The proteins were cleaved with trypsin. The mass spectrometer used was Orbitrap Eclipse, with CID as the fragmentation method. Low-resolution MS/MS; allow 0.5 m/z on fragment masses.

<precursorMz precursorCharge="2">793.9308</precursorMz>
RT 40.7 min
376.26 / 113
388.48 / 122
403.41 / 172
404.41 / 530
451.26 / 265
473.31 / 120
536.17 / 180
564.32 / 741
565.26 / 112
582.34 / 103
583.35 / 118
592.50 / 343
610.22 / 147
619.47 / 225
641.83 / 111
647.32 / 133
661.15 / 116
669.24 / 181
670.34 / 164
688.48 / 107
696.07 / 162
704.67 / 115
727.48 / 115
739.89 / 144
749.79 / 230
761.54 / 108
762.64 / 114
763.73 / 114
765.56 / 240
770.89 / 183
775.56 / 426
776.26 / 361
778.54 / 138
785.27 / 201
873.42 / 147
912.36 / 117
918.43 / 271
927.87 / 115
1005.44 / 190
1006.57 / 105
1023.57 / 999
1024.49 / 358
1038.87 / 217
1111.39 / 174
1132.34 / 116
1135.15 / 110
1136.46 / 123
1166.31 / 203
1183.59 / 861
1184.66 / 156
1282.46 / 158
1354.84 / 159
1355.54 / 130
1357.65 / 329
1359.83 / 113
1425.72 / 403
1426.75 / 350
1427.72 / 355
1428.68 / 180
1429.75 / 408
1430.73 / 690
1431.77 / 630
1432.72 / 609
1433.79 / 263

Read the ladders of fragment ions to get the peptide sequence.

Converting the precursor at m/z 793.9308 (2+) to neutral mass gives 1585.847 Da.

Stepping through the y ions from the C-terminus, beginning from water plus a proton (19.018):
y1 451.26: +432.24 = K(+304.21)
y2 582.34: +131.08 = M
y ion 1023.57: +441.23 = a stretch that the mass alone does not identify
y ion 1183.59: +160.02 = C(+57.02)
The gap from the last y ion to the whole peptide (MH+) is 403.26, which corresponds to V with the terminal +304.21

b-ion series, N-terminus onward, starting at 1.007 (a proton):
b1 404.41: +403.40 = V with the terminal +304.21
b2 564.32: +159.91 = C(+57.02)
b ion 918.43: +354.11 = a stretch that the mass alone does not identify
b ion 1005.44: +87.01 = S
b ion 1136.46: +131.02 = M
From the final b ion to the whole peptide (MH+ minus water): 432.38 = K(+304.21)

Partial sequence: (+304.21)-VC(+57.02)[354.11 Da]SMK(+304.21).

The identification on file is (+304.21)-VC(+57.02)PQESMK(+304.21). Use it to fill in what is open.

354.11 = PQE (calculated 354.154)
Calculated mass 1585.845 Da; observed 1585.847 Da.

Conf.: 98%
Peak labels: a1 (376.26), b1 (404.41), y1 (451.26), b2 (564.32), b2 M+1 (565.26), y2 (582.34), y7++ (592.50), b5 (918.43), b6 (1005.44), y6 (1023.57), y6 M+1 (1024.49), b7 (1136.46), y7 (1183.59), y7 M+1 (1184.66)